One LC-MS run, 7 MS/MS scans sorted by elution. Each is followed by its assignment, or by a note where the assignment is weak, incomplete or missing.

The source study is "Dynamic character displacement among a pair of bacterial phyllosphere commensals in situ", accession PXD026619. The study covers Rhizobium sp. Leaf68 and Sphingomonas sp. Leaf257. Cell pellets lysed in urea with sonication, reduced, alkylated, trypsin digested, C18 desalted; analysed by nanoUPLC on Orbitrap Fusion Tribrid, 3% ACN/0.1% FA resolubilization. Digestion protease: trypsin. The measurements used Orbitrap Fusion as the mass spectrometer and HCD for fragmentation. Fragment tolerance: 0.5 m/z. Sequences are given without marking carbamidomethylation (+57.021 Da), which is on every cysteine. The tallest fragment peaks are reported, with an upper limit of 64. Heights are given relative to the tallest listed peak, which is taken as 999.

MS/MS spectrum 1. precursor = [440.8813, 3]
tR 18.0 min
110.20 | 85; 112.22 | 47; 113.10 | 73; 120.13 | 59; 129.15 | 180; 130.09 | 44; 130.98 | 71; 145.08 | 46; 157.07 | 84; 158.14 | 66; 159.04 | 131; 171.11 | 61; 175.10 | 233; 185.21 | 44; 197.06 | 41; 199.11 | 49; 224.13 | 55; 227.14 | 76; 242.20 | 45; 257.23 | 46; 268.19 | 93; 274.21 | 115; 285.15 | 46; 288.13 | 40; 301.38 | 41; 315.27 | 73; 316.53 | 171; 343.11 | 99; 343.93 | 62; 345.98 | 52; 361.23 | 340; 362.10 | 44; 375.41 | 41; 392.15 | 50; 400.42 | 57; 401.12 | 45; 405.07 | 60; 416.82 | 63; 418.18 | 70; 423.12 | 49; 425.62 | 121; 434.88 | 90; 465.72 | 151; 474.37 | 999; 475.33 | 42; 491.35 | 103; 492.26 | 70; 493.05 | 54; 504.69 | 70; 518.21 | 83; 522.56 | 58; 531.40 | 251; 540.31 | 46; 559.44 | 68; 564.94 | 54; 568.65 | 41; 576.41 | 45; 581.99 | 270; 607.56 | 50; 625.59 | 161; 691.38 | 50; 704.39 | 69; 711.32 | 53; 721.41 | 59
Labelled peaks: 175.10 [y(1)] | 268.19 [y(4)^2+] | 721.41 [y(6)] | 361.23 [y(6)^2+] | 425.62 [y(7)^2+] | 474.37 [y(8)^2+] | 316.53 [y(8)^3+] | 531.40 [y(9)^2+] | 581.99 [y(10)^2+] | 625.59 [y(11)^2+] | 159.04 [b(2)] | 157.07 [y(1)-H2O] | 518.21 [y(4)-NH3] | 434.88 [p-H2O^3+] | 120.13 [imm F]
ID: ASTNPEGEGFRR
Match probability: 99%
Elemental formula: C54H85N19O20
Measured neutral mass: 1319.622 Da

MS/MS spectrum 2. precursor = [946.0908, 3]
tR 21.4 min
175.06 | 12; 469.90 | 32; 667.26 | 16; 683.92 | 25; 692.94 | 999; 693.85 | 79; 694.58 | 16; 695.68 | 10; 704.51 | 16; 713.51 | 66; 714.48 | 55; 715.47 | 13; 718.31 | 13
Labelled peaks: -
ID: unassigned
Measured neutral mass: 2835.251 Da

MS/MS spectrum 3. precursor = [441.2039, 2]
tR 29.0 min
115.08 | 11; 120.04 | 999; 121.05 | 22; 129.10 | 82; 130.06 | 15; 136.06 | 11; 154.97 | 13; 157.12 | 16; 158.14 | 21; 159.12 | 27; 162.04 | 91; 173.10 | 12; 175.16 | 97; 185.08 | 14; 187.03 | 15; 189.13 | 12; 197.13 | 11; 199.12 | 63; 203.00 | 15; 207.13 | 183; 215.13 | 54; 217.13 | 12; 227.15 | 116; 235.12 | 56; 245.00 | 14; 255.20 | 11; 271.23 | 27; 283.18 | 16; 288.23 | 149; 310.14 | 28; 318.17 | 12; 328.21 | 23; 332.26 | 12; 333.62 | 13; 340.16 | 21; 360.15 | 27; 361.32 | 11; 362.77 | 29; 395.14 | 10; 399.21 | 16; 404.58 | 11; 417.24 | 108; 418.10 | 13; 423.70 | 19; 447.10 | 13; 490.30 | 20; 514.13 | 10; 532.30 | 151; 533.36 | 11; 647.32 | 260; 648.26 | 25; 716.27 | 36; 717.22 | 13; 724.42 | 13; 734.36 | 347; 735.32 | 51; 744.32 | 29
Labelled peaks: 175.16 [y(1)] | 288.23 [y(2)] | 417.24 [y(3)] | 532.30 [y(4)] | 647.32 [y(5)] | 734.36 [y(6)] | 235.12 [b(2)] | 158.14 [y(1)-NH3] | 271.23 [y(2)-NH3] | 716.27 [y(6)-H2O] | 207.13 [a(2)] | 418.10 [y(3) isotope] | 533.36 [y(4) isotope] | 648.26 [y(5) isotope] | 717.22 [y(6)-H2O isotope] | 735.32 [y(6) isotope]
ID: FSDDELR
Match probability: 98%
Elemental formula: C37H56N10O15
From protein: Outer membrane protein assembly factor BamA (bamA, A0ABU5LVK4)
Location: 212-218
Measured neutral mass: 880.393 Da

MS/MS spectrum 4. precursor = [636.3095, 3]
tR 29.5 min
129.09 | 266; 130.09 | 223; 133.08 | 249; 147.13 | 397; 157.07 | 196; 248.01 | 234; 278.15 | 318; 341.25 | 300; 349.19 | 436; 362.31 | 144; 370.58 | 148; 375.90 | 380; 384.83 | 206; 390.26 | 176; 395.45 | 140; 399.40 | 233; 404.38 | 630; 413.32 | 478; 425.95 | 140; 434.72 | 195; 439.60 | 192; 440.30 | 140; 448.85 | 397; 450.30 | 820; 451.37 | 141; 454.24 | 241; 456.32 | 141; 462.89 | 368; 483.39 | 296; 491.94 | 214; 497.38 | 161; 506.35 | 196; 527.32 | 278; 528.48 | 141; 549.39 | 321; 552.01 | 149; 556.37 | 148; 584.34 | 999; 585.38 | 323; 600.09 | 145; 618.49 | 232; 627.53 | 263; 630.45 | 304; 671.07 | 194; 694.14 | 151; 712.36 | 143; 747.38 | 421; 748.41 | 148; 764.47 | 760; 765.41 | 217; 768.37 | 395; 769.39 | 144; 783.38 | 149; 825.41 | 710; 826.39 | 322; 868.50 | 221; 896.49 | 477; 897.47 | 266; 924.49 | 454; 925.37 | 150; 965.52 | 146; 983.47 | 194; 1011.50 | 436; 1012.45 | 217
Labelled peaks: -
ID: unassigned
Measured neutral mass: 1905.907 Da

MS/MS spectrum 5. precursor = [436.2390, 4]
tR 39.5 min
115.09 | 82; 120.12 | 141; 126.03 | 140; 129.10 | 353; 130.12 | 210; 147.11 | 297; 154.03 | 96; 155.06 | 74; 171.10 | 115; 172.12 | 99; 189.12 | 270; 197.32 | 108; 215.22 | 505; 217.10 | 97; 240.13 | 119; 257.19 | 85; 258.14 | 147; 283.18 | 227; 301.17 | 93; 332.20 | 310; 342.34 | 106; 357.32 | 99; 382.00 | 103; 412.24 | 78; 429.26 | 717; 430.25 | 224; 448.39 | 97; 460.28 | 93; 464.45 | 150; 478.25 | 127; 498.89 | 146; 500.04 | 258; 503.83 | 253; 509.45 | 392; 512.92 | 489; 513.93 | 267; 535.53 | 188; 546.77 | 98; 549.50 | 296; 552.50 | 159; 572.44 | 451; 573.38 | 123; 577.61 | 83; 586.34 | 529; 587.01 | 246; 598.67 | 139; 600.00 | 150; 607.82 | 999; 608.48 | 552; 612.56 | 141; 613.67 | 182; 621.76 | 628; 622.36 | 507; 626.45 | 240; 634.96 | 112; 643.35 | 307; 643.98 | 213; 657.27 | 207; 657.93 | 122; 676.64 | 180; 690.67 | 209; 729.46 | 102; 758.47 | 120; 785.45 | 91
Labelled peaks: 147.11 [y(1)] | 332.20 [y(3)] | 429.26 [y(4)] | 215.22 [y(4)^2+] | 607.82 [y(11)^2+] | 509.45 [y(14)^3+] | 217.10 [b(2)] | 448.39 [b(8)^2+] | 512.92 [b(9)^2+] | 586.34 [b(10)^2+] | 621.76 [b(11)^2+] | 129.10 [y(1)-H2O] | 257.19 [y(2)-H2O] | 258.14 [y(2)-NH3] | 189.12 [a(2)] | 657.27 [b(12)^2+ or y(12)^2+] | 120.12 [imm F]
ID: SEGRVPLREFAAPGQK
Match probability: 99%
Elemental formula: C76H124N24O23
Measured neutral mass: 1740.927 Da

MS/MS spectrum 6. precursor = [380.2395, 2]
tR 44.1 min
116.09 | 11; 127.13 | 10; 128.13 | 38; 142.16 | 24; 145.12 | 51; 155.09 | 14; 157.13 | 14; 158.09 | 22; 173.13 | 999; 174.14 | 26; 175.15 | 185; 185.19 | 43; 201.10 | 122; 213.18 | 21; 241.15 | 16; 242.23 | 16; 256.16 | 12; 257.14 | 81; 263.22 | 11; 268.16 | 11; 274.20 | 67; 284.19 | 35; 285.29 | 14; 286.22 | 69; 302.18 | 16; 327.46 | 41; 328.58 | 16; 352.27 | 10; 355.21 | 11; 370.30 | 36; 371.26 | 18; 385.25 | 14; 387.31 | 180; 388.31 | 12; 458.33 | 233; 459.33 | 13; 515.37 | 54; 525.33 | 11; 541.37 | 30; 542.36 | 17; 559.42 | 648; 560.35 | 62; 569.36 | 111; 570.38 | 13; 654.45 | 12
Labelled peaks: 175.15 [y(1)] | 387.31 [y(3)] | 458.33 [y(4)] | 559.42 [y(5)] | 201.10 [b(2)] | 158.09 [y(1)-NH3] | 257.14 [y(2)-NH3] | 370.30 [y(3)-NH3] | 541.37 [y(5)-H2O] | 284.19 [b(3)-H2O] | 173.13 [a(2)] | 388.31 [y(3) isotope] | 459.33 [y(4) isotope] | 560.35 [y(5) isotope]
ID: SLTALVR
Match probability: 95%
Elemental formula: C33H62N10O10
From protein: Chaperonin GroEL (groL, A0ABU5LUD5)
Location: 446-452
Measured neutral mass: 758.464 Da

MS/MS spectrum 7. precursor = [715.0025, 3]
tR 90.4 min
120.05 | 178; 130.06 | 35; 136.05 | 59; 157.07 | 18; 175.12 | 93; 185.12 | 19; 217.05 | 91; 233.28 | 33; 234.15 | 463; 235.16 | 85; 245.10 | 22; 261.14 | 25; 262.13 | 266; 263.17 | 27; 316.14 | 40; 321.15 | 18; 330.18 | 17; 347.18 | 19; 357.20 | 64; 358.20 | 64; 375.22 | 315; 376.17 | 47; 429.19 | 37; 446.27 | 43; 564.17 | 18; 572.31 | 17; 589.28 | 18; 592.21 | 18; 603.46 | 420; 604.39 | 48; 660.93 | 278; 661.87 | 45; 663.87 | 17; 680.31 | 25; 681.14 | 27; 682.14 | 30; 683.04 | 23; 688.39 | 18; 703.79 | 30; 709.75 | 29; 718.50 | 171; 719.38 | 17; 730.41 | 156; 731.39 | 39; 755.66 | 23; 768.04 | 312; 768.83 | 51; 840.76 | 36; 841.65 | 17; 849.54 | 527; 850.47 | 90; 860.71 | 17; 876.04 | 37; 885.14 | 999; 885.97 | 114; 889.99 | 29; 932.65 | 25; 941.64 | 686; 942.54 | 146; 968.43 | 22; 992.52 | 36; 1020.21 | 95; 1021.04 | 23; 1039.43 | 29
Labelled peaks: 175.12 [y(1)] | 730.41 [y(6)] | 992.52 [y(8)] | 603.46 [y(10)^2+] | 660.93 [y(11)^2+] | 718.50 [y(12)^2+] | 768.04 [y(13)^2+] | 849.54 [y(14)^2+] | 885.14 [y(15)^2+] | 941.64 [y(16)^2+] | 262.13 [b(2)] | 375.22 [b(3)] | 446.27 [b(4)] | 245.10 [b(2)-NH3] | 357.20 [b(3)-H2O] | 429.19 [b(4)-NH3] | 234.15 [a(2)] | 120.05 [imm F] | 136.05 [imm Y] | 376.17 [b(3) isotope] | 731.39 [y(6) isotope]
ID: NFLAYVDDGRFDGTSFYR
Match probability: 99%
Elemental formula: C98H135N25O30
From protein: peptidylprolyl isomerase (N4G62_05315, A0ABU5LNC6)
Location: 53-70
Measured neutral mass: 2141.986 Da